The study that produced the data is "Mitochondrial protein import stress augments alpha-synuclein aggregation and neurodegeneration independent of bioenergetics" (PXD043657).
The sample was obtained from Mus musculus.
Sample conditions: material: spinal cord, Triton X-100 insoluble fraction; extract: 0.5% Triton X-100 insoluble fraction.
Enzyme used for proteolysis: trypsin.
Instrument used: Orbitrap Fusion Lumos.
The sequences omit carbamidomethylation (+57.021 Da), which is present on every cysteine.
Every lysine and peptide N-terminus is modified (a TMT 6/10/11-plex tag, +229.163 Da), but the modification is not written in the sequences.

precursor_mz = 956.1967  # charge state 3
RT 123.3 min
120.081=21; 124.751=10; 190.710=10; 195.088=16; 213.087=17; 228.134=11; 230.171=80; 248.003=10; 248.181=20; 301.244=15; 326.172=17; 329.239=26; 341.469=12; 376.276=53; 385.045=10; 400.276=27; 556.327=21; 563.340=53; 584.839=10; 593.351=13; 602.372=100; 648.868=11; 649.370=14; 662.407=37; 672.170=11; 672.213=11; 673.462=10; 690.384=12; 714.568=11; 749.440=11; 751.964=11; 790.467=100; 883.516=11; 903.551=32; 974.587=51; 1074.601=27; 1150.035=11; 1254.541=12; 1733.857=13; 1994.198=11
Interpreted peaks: 376.28 y1 +K, 602.37 y3 +PE, 749.44 y4 +F, 1074.60 y7 +PDL, 329.24 b1 +V, 400.28 b2 +A, 563.34 b3 +Y, 662.41 b4 +V, 790.47 b5 +Q, 903.55 b6 +L, 974.59 b7 +A, 556.33 b8^2+ +H, 584.84 b9^2+ +G, 648.87 b10^2+ +Q, 690.38 b11-18^2+, 301.24 a1, 195.09 int. HG, 213.09 int. PD, 228.13 int. VQ, 326.17 int. PDL, 120.08 immonium F, 230.17 intact tag, 649.37 b10^2+ iso1
Ranking:
1. VAYVQLAHGQTFTFPDLFPEK: 99%
Mods: only the fixed ones; Formula: C131[13C]8H206N28[15N]2O35; Calculated monoisotopic mass: 2865.5471 Da; Intensity explained: 80%; Bond coverage: 14 of 20; Protein match: Large ribosomal subunit protein uL23m (Mrpl23, O35972); Location: 94-114; Taxon: Mus musculus; Neutral mass: 2865.568 Da; Order not fixed by the main ion series: T11-F14, P15-L17, P19-E20